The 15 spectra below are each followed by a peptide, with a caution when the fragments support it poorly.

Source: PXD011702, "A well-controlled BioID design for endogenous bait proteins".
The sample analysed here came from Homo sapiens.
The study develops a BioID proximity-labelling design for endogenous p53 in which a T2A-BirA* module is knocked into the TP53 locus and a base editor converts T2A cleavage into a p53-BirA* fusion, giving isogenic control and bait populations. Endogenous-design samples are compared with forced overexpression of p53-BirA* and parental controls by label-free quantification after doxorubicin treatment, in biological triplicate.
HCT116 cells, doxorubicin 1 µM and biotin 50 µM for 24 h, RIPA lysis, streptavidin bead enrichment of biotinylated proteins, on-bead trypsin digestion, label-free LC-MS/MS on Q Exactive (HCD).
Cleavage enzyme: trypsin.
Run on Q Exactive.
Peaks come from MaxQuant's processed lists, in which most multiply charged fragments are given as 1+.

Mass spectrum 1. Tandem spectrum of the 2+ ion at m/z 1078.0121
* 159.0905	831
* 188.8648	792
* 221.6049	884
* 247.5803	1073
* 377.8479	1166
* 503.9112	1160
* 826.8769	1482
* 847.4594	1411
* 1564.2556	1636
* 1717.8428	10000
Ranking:
1) [Gln->pyro-Glu]-QQPTCPHELTRNYIAMNR, 60%
Fragment ions: y14 1717.8428

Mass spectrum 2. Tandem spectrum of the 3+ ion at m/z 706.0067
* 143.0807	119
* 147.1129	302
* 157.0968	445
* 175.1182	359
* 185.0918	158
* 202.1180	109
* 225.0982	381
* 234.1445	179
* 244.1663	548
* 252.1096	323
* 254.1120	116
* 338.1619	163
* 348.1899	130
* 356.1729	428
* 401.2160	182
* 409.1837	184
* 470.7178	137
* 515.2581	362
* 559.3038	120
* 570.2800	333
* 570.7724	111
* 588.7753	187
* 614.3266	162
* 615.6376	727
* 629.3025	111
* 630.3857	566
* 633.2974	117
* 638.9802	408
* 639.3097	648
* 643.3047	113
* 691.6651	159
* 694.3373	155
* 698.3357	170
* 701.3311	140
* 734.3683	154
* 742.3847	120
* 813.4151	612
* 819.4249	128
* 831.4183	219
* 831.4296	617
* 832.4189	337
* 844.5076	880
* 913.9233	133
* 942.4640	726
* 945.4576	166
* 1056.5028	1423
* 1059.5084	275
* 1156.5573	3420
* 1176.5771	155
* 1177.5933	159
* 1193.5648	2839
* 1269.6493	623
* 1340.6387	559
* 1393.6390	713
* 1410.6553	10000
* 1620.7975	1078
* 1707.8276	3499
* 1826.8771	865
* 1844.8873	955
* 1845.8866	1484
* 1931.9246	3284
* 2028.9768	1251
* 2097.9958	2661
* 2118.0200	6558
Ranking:
1) SPSHSSSNRPFTPPTSTGGSK, 99%
Calculated monoisotopic mass: 2114.9981 Da
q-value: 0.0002
Source protein: Mediator of RNA polymerase II transcription subunit 1 (MED1, Q15648)
Fragment ions: y1 147.1129, a2 157.0968, b2 185.0918, y2 234.1445, b3-H2O 254.1120, y4 348.1899, b4 409.1837, b9 2+ 470.7178, y18 3+ 615.6376, b12 2+ 643.3047, y8 734.3683, y9-H2O 813.4151, y9 831.4183, y12 1176.5771, y16 1620.7975, y17 1707.8276, y18-H2O 1826.8771, y18 1844.8873, y18 isotope 1845.8866, y19 1931.9246, y20 2028.9768

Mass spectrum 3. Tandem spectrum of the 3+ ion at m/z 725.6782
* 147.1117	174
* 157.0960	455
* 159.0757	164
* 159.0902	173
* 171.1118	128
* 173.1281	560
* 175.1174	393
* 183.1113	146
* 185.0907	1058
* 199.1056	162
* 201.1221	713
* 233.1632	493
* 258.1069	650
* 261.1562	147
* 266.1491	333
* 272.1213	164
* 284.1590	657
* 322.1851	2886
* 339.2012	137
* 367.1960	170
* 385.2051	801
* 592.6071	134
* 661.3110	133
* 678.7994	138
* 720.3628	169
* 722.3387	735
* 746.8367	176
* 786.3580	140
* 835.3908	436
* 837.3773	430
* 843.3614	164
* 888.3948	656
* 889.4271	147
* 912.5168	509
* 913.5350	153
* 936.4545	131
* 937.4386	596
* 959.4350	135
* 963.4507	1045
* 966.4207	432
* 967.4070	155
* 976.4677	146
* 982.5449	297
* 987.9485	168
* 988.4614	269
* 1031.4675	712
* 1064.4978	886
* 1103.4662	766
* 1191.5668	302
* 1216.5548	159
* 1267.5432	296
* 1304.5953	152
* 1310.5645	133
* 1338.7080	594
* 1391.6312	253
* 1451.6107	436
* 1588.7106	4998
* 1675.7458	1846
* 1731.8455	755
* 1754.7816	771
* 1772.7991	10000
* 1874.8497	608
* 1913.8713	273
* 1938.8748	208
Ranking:
1) LSTTPSPTSSLHEDGVEDFR, 99%
Calculated monoisotopic mass: 2174.0128 Da
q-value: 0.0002
Source protein: TOX high mobility group box family member 4 (TOX4, O94842)
Fragment ions: internal GV 157.0960, internal TP-CO 171.1118, a2 173.1281, y1 175.1174, b2-H2O 183.1113, internal PS 185.0907, internal TP 199.1056, b2 201.1221, internal DGV 272.1213, b3-H2O 284.1590, y2 322.1851, b4-H2O 385.2051, y6 722.3387, b15-H2O 2+ 746.8367, y14-NH3 2+ 786.3580, y7 837.3773, y17 2+ 937.4386, y8 966.4207, y18 2+ 987.9485, y19 2+ 1031.4675, y9 1103.4662, y10 1216.5548, y14 1588.7106, y15 1675.7458, y16-H2O 1754.7816, y16 1772.7991

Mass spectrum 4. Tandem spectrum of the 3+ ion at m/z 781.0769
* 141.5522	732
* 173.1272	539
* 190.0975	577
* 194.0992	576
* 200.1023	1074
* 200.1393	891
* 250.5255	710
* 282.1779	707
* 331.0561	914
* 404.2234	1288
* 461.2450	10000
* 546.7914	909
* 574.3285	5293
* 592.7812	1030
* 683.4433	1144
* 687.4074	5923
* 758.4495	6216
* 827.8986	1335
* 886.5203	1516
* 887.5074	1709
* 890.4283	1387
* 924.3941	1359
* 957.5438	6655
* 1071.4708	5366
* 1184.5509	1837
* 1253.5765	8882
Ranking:
1) DGADIHSDLFISIAQALLGGTAR, 90%
Calculated monoisotopic mass: 2340.2074 Da
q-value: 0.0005
Source protein: DnaJ homolog subfamily A member 3, mitochondrial (DNAJA3, Q96EY1)
Fragment ions: y4-NH3 2+ 194.0992, internal AQ 200.1023, y4 404.2234, y5 461.2450, y6 574.3285, b11 2+ 592.7812, y7 687.4074, y8 758.4495, b16 2+ 827.8986, b9 924.3941, y10 957.5438, b10 1071.4708, b11 1184.5509, b12-H2O 1253.5765

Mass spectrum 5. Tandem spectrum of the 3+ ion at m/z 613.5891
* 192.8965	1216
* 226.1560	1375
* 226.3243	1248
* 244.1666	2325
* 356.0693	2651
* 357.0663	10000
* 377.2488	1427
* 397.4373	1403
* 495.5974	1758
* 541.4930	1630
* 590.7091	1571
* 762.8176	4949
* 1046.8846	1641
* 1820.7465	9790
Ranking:
1) ENASSNHDHDDGASGTPK, 60%
Fragment ions: y2-H2O 226.1560, y2 244.1666, y15 2+ 762.8176

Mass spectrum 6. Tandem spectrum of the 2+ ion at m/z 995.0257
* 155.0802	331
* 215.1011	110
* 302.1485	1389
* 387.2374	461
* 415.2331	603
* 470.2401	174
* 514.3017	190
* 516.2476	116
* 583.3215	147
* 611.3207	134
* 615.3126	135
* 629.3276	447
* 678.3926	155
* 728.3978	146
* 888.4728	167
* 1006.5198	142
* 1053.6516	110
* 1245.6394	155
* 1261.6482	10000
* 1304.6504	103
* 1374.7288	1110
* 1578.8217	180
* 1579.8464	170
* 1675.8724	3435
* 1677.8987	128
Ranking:
1) ISIGSYPPSKKCVTCHLR, 60%
Fragment ions: y5 629.3276, y6 728.3978, b12 1261.6482, y15 1675.8724

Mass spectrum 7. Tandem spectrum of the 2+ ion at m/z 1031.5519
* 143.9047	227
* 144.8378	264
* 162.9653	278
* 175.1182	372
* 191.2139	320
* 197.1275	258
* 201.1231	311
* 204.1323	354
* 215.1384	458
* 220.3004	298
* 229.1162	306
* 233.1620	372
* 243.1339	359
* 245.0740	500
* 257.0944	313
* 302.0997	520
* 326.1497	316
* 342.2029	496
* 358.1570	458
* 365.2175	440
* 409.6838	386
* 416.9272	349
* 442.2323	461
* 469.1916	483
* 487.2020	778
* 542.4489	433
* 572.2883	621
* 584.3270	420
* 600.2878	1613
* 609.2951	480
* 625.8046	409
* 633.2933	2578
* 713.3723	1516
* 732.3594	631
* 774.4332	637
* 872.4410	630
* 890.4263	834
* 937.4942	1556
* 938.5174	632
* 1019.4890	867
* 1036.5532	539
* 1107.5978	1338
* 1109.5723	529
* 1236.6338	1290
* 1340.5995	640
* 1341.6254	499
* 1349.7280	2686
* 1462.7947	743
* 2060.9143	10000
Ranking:
1) ELEDLIIEAVYTDIIQGK, 99%
Calculated monoisotopic mass: 2061.0882 Da
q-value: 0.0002
Source protein: COP9 signalosome complex subunit 7b (COPS7B, Q9H9Q2)
Fragment ions: y2 204.1323, a2 215.1384, b2 243.1339, internal DLI 342.2029, internal LED 358.1570, b4-H2O 469.1916, b4 487.2020, a5 572.2883, b5 600.2878, b6 713.3723, y7 774.4332, y8 937.4942, y9 1036.5532, y10 1107.5978, y11 1236.6338, y12 1349.7280, y13 1462.7947

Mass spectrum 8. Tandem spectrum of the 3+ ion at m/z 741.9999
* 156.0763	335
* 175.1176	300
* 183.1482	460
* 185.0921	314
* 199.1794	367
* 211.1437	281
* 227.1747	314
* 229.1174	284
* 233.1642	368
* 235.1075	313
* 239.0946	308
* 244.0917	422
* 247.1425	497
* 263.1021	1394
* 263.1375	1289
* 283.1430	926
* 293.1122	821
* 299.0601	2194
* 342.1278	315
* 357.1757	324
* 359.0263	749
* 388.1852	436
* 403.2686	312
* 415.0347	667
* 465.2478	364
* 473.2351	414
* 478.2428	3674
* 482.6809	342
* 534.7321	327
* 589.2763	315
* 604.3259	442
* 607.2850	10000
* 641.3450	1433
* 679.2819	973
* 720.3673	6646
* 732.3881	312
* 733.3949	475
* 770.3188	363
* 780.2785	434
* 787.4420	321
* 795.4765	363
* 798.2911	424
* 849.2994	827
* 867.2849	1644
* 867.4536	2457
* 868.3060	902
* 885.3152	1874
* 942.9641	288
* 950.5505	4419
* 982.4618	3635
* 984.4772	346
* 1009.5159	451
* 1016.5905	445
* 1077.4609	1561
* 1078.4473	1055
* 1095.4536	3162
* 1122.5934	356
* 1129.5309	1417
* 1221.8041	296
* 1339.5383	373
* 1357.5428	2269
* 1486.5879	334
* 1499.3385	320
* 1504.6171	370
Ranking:
1) ETEDGHESPLFDFIESCLR, 99%
Calculated monoisotopic mass: 2222.9790 Da
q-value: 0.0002
Source protein: Coatomer subunit gamma-2 (COPG2, Q9UBF2)
Fragment ions: y1 175.1176, internal PL-CO 183.1482, internal SP 185.0921, internal PL 211.1437, internal FD-CO 235.1075, internal FD 263.1021, b3-H2O 342.1278, internal PLFD 473.2351, y4 478.2428, b9-H2O 2+ 482.6809, y5-H2O 589.2763, y5 607.2850, b12 2+ 679.2819, y6 720.3673, b7-H2O 780.2785, b7 798.2911, b8 885.3152, y8 982.4618, b10 1095.4536, y9 1129.5309, b12-H2O 1339.5383, b12 1357.5428, b13 1504.6171

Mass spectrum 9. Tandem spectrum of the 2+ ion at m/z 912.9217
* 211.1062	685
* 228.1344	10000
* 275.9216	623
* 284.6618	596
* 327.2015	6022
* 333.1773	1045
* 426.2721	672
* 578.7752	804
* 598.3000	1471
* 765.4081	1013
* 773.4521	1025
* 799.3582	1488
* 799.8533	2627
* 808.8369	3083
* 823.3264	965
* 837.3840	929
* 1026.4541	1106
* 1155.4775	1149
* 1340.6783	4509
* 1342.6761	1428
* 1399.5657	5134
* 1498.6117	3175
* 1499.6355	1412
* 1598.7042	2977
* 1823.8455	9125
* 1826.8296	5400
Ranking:
1) VQVVDEEGDQQHQEGK, 90%
Calculated monoisotopic mass: 1823.8286 Da
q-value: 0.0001
Source protein: Transcription factor Sp3 (SP3, Q02447)
Fragment ions: b2-NH3 211.1062, b2 228.1344, b3 327.2015, y3 333.1773, b4 426.2721, y5 598.3000, y14 2+ 799.3582, y14 2+ isotope 799.8533, y7-NH3 837.3840, y9 1026.4541, y12 1399.5657, y13 1498.6117

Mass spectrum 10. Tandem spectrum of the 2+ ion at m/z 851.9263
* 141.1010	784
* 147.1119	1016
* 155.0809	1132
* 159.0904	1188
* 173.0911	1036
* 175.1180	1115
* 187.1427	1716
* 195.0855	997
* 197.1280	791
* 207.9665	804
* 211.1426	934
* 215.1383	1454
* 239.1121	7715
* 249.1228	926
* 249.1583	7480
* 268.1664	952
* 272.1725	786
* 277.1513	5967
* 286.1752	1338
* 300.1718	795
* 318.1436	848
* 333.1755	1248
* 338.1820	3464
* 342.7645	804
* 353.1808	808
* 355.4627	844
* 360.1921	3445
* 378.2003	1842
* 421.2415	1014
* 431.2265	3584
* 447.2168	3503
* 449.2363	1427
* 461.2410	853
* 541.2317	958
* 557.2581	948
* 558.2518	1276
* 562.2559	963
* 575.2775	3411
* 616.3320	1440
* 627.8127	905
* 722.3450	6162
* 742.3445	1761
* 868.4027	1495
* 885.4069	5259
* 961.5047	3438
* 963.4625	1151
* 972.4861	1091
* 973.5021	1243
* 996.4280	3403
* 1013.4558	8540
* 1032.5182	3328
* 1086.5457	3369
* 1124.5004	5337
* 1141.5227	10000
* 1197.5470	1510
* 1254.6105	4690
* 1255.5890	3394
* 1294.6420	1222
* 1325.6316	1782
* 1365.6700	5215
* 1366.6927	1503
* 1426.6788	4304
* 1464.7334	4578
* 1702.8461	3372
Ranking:
1) LYTALQQYFQNGEK, 99%
Calculated monoisotopic mass: 1701.8362 Da
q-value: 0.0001
Source protein: Anaphase-promoting complex subunit 5 (ANAPC5, Q9UJX4)
Fragment ions: y1 147.1119, internal TA-H2O 155.0809, internal TA 173.0911, a2 249.1583, internal TAL-H2O 268.1664, b2 277.1513, internal TAL 286.1752, y3 333.1755, b3-H2O 360.1921, b3 378.2003, a4 421.2415, b4-H2O 431.2265, y4 447.2168, b4 449.2363, y5-H2O 557.2581, y5-NH3 558.2518, y9-H2O 2+ 562.2559, y5 575.2775, y10 2+ 627.8127, y6 722.3450, y7 885.4069, y8-NH3 996.4280, y8 1013.4558, y9-NH3 1124.5004, y9 1141.5227, y10 1254.6105, y11 1325.6316, y12 1426.6788

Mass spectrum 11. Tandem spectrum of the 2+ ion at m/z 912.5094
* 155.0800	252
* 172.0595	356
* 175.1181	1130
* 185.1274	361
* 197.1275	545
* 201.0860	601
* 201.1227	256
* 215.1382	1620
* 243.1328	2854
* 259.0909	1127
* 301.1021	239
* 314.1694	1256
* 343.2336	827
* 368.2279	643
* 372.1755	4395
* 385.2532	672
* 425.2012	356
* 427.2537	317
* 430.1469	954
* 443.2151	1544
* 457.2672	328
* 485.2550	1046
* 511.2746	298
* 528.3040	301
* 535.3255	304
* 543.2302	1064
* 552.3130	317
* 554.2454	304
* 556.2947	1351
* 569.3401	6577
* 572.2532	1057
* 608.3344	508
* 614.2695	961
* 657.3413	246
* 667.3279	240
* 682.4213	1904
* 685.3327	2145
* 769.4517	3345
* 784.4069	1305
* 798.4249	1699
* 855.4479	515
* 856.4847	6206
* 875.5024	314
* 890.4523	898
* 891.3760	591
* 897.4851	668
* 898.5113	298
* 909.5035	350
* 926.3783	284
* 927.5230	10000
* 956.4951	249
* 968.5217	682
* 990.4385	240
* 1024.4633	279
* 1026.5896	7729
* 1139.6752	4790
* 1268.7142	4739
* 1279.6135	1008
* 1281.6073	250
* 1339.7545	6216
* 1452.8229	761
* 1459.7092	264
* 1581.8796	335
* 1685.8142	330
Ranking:
1) LEEIAELVASSLPSPLR, 99%
Calculated monoisotopic mass: 1823.0040 Da
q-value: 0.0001
Source protein: Serine/threonine-protein phosphatase 4 regulatory subunit 3A (PPP4R3A, Q6IN85)
Fragment ions: y1 175.1181, internal IA 185.1274, internal AE 201.0860, internal SL 201.1227, a2 215.1382, b2 243.1328, internal EE 259.0909, internal EIA 314.1694, y3-NH3 368.2279, b3 372.1755, y3 385.2532, internal IAEL 427.2537, internal EEIA 443.2151, b4 485.2550, a5 528.3040, y5-NH3 552.3130, b5 556.2947, y5 569.3401, a6 657.3413, b6-H2O 667.3279, y6 682.4213, b6 685.3327, y7 769.4517, b7 798.4249, y8 856.4847, b8 897.4851, y9-H2O 909.5035, y9 927.5230, b9 968.5217, y10 1026.5896, y11 1139.6752, y12 1268.7142, y13 1339.7545, y14 1452.8229, y15 1581.8796

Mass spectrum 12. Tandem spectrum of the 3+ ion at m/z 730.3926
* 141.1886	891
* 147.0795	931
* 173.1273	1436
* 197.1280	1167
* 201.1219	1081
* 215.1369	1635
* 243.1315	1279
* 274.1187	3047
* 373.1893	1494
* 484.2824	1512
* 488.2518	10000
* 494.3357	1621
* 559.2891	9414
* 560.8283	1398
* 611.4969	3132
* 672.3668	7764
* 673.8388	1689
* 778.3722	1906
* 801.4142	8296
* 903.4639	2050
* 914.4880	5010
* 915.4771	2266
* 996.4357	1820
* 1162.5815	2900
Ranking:
1) VPFKEAELRLCSVSTNSVIP, 90%
Calculated monoisotopic mass: 2188.1562 Da
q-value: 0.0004
Source protein: Isoform 2 of Small ribosomal subunit protein mS35 (MRPS35, P82673-2)
Fragment ions: b2 197.1280, b6 672.3668, b7 801.4142, y9 903.4639, b8 914.4880

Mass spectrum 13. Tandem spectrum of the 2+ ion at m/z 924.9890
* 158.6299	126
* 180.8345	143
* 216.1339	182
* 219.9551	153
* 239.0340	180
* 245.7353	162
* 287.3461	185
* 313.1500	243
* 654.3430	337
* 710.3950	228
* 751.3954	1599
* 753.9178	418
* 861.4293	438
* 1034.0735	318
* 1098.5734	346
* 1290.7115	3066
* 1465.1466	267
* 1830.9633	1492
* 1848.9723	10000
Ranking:
1) EVDSKPVSQKPPPPSEK, 60%
Fragment ions: y6 654.3430, y7 751.3954, b10 1098.5734, y12 1290.7115, parent 1848.9723

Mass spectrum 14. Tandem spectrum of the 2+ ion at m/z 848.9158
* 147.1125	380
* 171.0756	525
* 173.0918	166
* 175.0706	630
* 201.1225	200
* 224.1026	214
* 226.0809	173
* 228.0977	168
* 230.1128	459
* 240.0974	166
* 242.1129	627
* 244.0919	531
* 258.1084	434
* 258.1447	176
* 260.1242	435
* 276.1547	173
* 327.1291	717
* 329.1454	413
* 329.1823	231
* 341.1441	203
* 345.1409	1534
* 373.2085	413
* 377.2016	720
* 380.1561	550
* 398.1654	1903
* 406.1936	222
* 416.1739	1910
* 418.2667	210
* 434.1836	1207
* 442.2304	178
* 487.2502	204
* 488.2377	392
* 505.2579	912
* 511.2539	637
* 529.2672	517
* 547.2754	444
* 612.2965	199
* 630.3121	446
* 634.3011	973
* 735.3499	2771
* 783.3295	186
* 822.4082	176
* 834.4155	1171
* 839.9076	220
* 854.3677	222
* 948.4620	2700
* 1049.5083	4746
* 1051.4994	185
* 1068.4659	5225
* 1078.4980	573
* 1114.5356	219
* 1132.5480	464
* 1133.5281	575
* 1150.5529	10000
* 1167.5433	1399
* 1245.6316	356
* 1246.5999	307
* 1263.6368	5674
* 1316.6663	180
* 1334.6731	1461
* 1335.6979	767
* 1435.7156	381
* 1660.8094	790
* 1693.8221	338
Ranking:
1) SSSTALTTNVTEQTEK, 99%
Calculated monoisotopic mass: 1695.8163 Da
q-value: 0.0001
Source protein: Protein ELYS (AHCTF1, Q8WYP5)
Fragment ions: y1 147.1125, internal TA 173.0918, b2 175.0706, internal VT 201.1225, internal QT 230.1128, internal EQ-H2O 240.0974, internal STA-H2O 242.1129, b3-H2O 244.0919, internal EQ 258.1084, y2-H2O 258.1447, internal STA 260.1242, y2 276.1547, b4-H2O 345.1409, internal STAL 373.2085, y3 377.2016, a5 406.1936, b5-H2O 416.1739, b5 434.1836, y4-H2O 487.2502, y4-NH3 488.2377, y4 505.2579, b6 547.2754, b7-H2O 630.3121, y5 634.3011, y6 735.3499, y7 834.4155, parent-H2O 2+ 839.9076, y8 948.4620, y9 1049.5083, y10-H2O 1132.5480, y10-NH3 1133.5281, y10 1150.5529, y11-H2O 1245.6316, y11-NH3 1246.5999, y11 1263.6368, y12-H2O 1316.6663, y12 1334.6731, y13 1435.7156

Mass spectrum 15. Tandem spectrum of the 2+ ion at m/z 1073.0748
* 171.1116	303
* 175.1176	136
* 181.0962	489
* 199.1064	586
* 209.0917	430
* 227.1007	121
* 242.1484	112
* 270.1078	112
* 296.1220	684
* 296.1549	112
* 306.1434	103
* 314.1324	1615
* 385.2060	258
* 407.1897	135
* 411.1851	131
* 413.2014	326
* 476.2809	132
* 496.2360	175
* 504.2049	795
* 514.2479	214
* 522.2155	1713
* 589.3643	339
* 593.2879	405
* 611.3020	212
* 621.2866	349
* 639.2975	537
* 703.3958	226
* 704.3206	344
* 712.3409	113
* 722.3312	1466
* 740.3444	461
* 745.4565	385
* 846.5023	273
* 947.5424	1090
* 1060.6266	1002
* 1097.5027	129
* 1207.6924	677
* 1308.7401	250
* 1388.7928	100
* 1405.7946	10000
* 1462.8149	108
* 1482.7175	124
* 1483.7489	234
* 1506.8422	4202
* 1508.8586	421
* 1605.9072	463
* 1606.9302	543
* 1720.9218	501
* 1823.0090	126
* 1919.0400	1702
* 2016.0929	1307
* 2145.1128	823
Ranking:
1) EPPTDVTPTFLTTGVLSTLR, 99%
Calculated monoisotopic mass: 2144.1365 Da
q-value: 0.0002
Source protein: GMP synthase [glutamine-hydrolyzing] (GMPS, P49915)
Fragment ions: y1 175.1176, a2 199.1064, b2-H2O 209.0917, b2 227.1007, internal PTD-H2O 296.1220, a3 296.1549, b3-H2O 306.1434, internal PTD 314.1324, b4-H2O 407.1897, internal PPTD 411.1851, internal PTDV 413.2014, y4 476.2809, internal PTDVT 514.2479, b5-H2O 522.2155, y5 589.3643, a6 611.3020, b6-H2O 621.2866, b6 639.2975, y13 2+ 703.3958, a7 712.3409, b7-H2O 722.3312, b7 740.3444, y7 745.4565, y8 846.5023, y9 947.5424, y10 1060.6266, y11 1207.6924, y12 1308.7401, y13-NH3 1388.7928, y13 1405.7946, y14 1506.8422, y15 1605.9072, y16 1720.9218, y18 1919.0400, y19 2016.0929